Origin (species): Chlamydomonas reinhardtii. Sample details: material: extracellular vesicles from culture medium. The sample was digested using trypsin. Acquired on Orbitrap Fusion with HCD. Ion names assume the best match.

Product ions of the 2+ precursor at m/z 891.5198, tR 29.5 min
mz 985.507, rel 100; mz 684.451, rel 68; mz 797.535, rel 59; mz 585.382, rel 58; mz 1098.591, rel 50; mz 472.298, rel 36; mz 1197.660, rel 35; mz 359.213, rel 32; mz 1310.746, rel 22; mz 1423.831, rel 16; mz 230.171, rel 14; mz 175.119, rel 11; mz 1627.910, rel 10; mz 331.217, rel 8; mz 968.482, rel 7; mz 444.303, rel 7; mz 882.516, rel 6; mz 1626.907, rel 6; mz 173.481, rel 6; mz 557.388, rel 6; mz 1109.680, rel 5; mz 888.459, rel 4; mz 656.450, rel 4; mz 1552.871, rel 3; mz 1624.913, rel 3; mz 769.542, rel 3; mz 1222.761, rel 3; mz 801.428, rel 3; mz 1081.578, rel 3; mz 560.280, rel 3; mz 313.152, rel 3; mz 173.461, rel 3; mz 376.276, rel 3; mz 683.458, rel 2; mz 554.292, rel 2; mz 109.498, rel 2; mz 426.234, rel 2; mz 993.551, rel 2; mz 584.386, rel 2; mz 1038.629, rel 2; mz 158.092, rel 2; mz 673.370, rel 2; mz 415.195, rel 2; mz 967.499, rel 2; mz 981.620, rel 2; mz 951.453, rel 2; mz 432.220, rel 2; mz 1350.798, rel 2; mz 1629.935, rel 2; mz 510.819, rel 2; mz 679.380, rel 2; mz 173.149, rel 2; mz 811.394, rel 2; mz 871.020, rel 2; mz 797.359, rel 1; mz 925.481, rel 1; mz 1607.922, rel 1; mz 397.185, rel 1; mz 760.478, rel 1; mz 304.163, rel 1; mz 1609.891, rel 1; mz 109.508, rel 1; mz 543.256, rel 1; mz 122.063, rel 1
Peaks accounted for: 175.119 (y1), 304.163 (y2), 432.220 (y3), 560.280 (y4), 673.370 (y5), 801.428 (y7), 888.459 (y8), 985.507 (y9), 1098.591 (y10), 1197.660 (y11), 1310.746 (y12), 1423.831 (y13), 359.213 (b1), 472.298 (b2), 585.382 (b3), 684.451 (b4), 797.535 (b5), 981.620 (b7), 1109.680 (b9), 1222.761 (b10), 1607.922 (b13), 158.092 (y1-NH3), 415.195 (y3-NH3), 543.256 (y4-NH3), 967.499 (y9-H2O), 968.482 (y9-NH3), 331.217 (a1), 444.303 (a2), 557.388 (a3), 769.542 (a5), 882.516 (parent-H2O++), 313.152 (internal-PSGA), 426.234 (internal-PSGAL), 554.292 (internal-PSGALQ), 230.171 (whole tag)
Likeliest peptide: [TMT6plex]-ELLVLPSGALQQER, secure, 99%
Monoisotopic mass: 1781.0250 Da
Precursor mass error: +0.0 ppm
Matched intensity: 89%
From protein: CUB domain-containing protein (CHLRE_02g094600v5, A0A2K3E1H0)
Position in protein: 211-224
Protein's organism: Chlamydomonas reinhardtii
Measured neutral mass: 1781.025 Da
Order taken from the database: G8-A9